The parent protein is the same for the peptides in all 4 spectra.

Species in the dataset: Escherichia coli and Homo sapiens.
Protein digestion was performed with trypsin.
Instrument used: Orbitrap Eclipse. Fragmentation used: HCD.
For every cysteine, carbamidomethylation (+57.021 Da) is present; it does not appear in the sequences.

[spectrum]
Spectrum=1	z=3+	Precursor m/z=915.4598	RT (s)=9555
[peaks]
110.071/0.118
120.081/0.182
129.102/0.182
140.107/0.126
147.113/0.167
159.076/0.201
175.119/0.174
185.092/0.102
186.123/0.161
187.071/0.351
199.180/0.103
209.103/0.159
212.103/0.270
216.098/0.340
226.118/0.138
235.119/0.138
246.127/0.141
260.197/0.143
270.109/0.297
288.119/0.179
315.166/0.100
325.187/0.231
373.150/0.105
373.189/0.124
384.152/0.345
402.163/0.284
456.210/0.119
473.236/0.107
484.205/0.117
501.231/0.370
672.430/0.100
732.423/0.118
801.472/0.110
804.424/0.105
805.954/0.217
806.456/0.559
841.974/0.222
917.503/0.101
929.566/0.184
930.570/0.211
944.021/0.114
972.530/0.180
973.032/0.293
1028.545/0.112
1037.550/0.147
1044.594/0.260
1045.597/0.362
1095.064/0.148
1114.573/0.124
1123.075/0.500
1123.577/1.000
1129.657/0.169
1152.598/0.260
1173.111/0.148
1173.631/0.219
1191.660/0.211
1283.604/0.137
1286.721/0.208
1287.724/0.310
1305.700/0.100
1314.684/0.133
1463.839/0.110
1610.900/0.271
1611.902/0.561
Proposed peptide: DATNVGDEGGFAPNILEN(deam)KEGLELLK
ID confidence: 0.99
Other possibilities: nothing close
Peak assignments: 120.081 imm(F); 129.102 y1-18; 147.113 y1; 159.076 a2; 187.071 b2; 260.197 y2; 270.109 b3-18; 288.119 b3; 315.166 TNV internal; 325.187 PNI internal; 373.189 GFAP internal; 384.152 b4-18; 402.163 b4; 473.236 a5; 484.205 b5-17; 501.231 b5; 672.430 y6; 801.472 y7; 805.954 y14^2+; 929.566 y8; 930.570 y8 13C; 1044.594 y9; 1173.631 y10; 1286.721 y11; 1287.724 y11 13C; 1610.900 y14

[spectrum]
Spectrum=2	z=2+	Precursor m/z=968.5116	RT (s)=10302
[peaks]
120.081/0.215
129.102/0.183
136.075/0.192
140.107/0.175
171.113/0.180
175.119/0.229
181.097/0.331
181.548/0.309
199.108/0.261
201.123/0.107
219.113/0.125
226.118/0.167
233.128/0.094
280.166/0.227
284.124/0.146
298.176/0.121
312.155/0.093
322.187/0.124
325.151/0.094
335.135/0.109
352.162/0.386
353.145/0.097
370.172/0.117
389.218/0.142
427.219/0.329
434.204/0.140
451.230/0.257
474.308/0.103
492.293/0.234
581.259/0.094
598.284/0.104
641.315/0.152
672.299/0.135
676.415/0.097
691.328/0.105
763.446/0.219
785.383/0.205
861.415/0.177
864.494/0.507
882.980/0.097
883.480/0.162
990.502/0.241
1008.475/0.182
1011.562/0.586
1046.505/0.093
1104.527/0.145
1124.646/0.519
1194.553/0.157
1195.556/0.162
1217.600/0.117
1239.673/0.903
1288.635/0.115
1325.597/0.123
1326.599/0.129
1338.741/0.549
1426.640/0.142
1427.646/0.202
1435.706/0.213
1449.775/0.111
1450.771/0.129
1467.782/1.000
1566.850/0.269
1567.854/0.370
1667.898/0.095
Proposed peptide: GNPTVEVDLFTSK(prop)GLFR
ID confidence: 0.90
Other possibilities: nothing close
Peak assignments: 120.081 imm(F); 171.113 GL internal; 175.119 y1; 181.097 PT-18 internal; 199.108 PT internal; 201.123 TV internal; 280.166 PTV-18 internal; 298.176 PTV internal; 322.187 y2; 352.162 b4-18; 353.145 b4-17; 370.172 b4; 427.219 PTVE internal; 451.230 b5-18; 492.293 y4; 581.259 b6-17; 598.284 b6; 641.315 PTVEVD internal; 676.415 y5; 763.446 y6; 864.494 y7; 882.980 y15^2+; 883.480 y15^2+ 13C; 1011.562 y8; 1124.646 y9; 1239.673 y10; 1338.741 y11; 1449.775 y12-18; 1450.771 y12-18 13C; 1467.782 y12; 1566.850 y13; 1567.854 y13 13C; 1667.898 y14

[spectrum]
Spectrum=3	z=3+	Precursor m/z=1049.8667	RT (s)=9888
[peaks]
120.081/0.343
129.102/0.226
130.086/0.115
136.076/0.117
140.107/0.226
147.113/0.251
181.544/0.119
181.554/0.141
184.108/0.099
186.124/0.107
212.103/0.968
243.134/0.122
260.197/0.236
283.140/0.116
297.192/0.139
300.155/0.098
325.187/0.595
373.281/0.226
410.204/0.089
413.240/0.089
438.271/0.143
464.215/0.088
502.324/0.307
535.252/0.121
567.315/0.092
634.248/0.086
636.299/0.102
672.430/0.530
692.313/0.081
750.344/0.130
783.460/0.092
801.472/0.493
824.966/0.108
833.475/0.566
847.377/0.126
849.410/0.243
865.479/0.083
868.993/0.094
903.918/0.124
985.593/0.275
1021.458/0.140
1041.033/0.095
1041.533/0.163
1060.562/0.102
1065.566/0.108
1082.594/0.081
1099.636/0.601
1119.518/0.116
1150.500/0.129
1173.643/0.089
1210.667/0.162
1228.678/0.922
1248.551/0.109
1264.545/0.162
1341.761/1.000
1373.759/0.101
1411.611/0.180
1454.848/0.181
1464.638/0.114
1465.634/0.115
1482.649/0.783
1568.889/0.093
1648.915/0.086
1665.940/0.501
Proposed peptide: YGKDATNVGDEGGFAPNILENK(prop)EGLELLK
ID confidence: 0.90
Other possibilities: nothing close
Peak assignments: 120.081 imm(F); 129.102 y1-18; 130.086 y1-17; 136.076 imm(Y); 147.113 y1; 184.108 PN-28 internal; 186.124 GK internal; 212.103 PN internal; 243.134 LE internal; 260.197 y2; 283.140 APN internal; 300.155 EGL internal; 325.187 PNI internal; 373.281 y3; 413.240 GLEL internal; 438.271 PNIL internal; 464.215 b4; 502.324 y4; 535.252 b5; 567.315 PNILE internal; 636.299 b6; 672.430 y6; 750.344 b7; 783.460 y7-18; 801.472 y7; 824.966 y14-17^2+; 833.475 y14^2+; 847.377 b17^2+; 849.410 b8; 868.993 y15^2+; 903.918 b18^2+; 985.593 y8; 1021.458 b10; 1099.636 y9; 1150.500 b11; 1210.667 y10-18; 1228.678 y10; 1264.545 b13; 1341.761 y11; 1411.611 b14; 1454.848 y12; 1464.638 b15-18; 1465.634 b15-17; 1482.649 b15; 1568.889 y13; 1648.915 y14-17; 1665.940 y14

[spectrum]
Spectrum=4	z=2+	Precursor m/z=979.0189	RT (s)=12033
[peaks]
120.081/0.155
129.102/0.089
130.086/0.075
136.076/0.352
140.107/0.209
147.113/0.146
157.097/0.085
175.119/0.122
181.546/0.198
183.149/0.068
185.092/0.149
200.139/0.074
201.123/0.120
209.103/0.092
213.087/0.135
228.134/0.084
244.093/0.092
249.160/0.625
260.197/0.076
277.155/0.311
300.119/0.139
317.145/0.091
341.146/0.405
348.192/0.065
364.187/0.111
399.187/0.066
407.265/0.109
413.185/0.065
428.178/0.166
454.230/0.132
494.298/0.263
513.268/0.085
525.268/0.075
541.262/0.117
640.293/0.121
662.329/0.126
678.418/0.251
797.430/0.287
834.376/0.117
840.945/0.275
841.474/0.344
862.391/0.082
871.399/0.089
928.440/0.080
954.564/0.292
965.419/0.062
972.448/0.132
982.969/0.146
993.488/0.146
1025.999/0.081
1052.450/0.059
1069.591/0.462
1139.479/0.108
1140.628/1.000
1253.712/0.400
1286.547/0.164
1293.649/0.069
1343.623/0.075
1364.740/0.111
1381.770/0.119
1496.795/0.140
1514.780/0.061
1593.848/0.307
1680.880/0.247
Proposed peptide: YISPDQLADLYK(prop)SFIK
ID confidence: 0.90
Other possibilities: nothing close
Peak assignments: 120.081 imm(F); 129.102 y1-18; 130.086 y1-17; 136.076 imm(Y); 147.113 y1; 157.097 SP-28 internal; 185.092 SP internal; 201.123 IS internal; 213.087 PD internal; 244.093 DQ internal; 249.160 a2; 260.197 y2; 277.155 b2; 300.119 SPD internal; 341.146 PDQ internal; 348.192 YK(prop) internal; 364.187 b3; 407.265 y3; 428.178 SPDQ internal; 454.230 PDQL internal; 494.298 y4; 525.268 PDQLA internal; 640.293 PDQLAD internal; 678.418 y5; 797.430 y13^2+; 840.945 y14^2+; 841.474 y6; 954.564 y7; 1069.591 y8; 1140.628 y9; 1253.712 y10; 1364.740 y11-17; 1381.770 y11; 1496.795 y12; 1593.848 y13; 1680.880 y14

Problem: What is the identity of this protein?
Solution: Alpha-enolase (ENO1, P06733, Homo sapiens).

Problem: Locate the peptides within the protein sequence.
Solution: GNPTVEVDLFTSKGLFR (16-32), YGKDATNVGDEGGFAPNILENKEGLELLK (200-228), DATNVGDEGGFAPNILENKEGLELLK (203-228), YISPDQLADLYKSFIK (270-285).

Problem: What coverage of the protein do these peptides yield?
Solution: 14% coverage, from 62 of 434 residues.